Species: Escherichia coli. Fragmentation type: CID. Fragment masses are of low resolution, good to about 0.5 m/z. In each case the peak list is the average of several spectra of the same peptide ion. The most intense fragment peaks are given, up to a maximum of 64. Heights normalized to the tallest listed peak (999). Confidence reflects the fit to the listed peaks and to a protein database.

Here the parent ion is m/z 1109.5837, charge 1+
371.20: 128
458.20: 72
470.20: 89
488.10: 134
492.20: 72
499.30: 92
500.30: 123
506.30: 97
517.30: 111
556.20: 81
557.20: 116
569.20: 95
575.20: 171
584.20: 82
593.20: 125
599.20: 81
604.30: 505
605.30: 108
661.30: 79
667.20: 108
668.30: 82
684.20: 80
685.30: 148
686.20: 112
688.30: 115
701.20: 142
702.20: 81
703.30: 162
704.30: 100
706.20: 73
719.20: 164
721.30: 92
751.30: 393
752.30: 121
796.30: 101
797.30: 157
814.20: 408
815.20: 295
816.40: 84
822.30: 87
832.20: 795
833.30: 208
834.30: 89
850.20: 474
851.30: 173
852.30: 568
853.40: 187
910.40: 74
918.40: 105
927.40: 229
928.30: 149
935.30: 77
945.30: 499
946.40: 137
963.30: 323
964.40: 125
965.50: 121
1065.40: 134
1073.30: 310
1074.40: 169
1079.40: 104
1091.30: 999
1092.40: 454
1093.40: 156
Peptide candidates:
  SGITFSQELK (high)
Theoretical neutral mass: 1108.5764 Da; Intensity explained: 54%; Source protein: 3-oxoacyl-[acyl-carrier-protein] synthase 1 (fabB, P0A953); Location: 31-40; Organism: Escherichia coli
Peak labels:
371.20: 128 [?]
458.20: 72 [?]
470.20: 89 [?]
488.10: 134 [b5-H2O]
492.20: 72 [?]
499.30: 92 [?]
500.30: 123 [?]
506.30: 97 [?]
517.30: 111 [y4]
556.20: 81 [?]
557.20: 116 [?]
569.20: 95 [?]
575.20: 171 [b6-H2O]
584.20: 82 [?]
593.20: 125 [b6]
599.20: 81 [?]
604.30: 505 [y5]
605.30: 108 [y5 iso1]
661.30: 79 [?]
667.20: 108 [?]
668.30: 82 [?]
684.20: 80 [?]
685.30: 148 [?]
686.20: 112 [?]
688.30: 115 [?]
701.20: 142 [?]
702.20: 81 [?]
703.30: 162 [b7-H2O]
704.30: 100 [?]
706.20: 73 [?]
719.20: 164 [?]
721.30: 92 [b7]
751.30: 393 [y6]
752.30: 121 [y6 iso1]
796.30: 101 [?]
797.30: 157 [?]
814.20: 408 [?]
815.20: 295 [?]
816.40: 84 [?]
822.30: 87 [a8]
832.20: 795 [b8-H2O]
833.30: 208 [b8-H2O iso1]
834.30: 89 [?]
850.20: 474 [b8]
851.30: 173 [b8 iso1]
852.30: 568 [y7]
853.40: 187 [y7 iso1]
910.40: 74 [?]
918.40: 105 [?]
927.40: 229 [?]
928.30: 149 [?]
935.30: 77 [a9]
945.30: 499 [b9-H2O]
946.40: 137 [b9-H2O iso1]
963.30: 323 [b9]
964.40: 125 [b9 iso1]
965.50: 121 [?]
1065.40: 134 [?]
1073.30: 310 [?]
1074.40: 169 [?]
1079.40: 104 [?]
1091.30: 999 [parent-H2O]
1092.40: 454 [?]
1093.40: 156 [?]